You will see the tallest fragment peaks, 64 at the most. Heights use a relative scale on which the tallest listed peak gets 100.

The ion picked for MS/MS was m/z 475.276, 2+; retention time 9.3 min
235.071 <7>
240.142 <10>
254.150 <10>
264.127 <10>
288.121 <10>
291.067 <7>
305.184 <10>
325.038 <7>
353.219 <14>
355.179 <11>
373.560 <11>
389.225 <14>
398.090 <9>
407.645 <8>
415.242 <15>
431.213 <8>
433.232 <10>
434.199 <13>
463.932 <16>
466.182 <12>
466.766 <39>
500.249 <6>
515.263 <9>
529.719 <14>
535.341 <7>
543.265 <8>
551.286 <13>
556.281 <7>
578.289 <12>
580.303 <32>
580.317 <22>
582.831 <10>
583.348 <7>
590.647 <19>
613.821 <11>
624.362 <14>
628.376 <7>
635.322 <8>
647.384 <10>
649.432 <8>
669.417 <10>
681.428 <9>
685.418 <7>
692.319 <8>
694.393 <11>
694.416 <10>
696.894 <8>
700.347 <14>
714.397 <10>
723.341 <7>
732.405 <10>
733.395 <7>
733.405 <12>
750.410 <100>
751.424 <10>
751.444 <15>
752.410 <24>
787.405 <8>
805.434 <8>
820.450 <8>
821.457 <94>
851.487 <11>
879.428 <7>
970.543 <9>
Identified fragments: {"305.18": "y(3)", "353.22": "b(4)-NH3", "433.23": "y(4)", "434.20": "internal FQSA", "466.77": "prec-NH3(2+)", "580.30": "y(5)", "714.40": "b(7)-H2O", "732.41": "b(7)", "733.40": "y(7)-NH3", "750.41": "y(7)", "821.46": "y(8)"}
Best candidate: KAGIFQSAK
Probability correct: 0.99
Mods: none | Elemental formula: C43H72N12O12 | Calculated mass: 948.5393 Da | Protein: Cytochrome c oxidase subunit 6C (Cox6c, Q9CPQ1) | Protein positions: 68-76 | Species: Mus musculus

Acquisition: Species: Mus musculus. The study builds a DIA-MS peptidomics workflow for mouse plasma, using organ-derived peptides to make empirical spectral libraries. Peptide extracts from plasma and eleven organs were acquired by DDA and DIA, used to build libraries, and then applied to plasma DIA data. Conditions of this sample: material: liver; extract: endogenous peptide extract. Which protease was used? None; the peptides were measured undigested. Instrument for these spectra: timsTOF HT.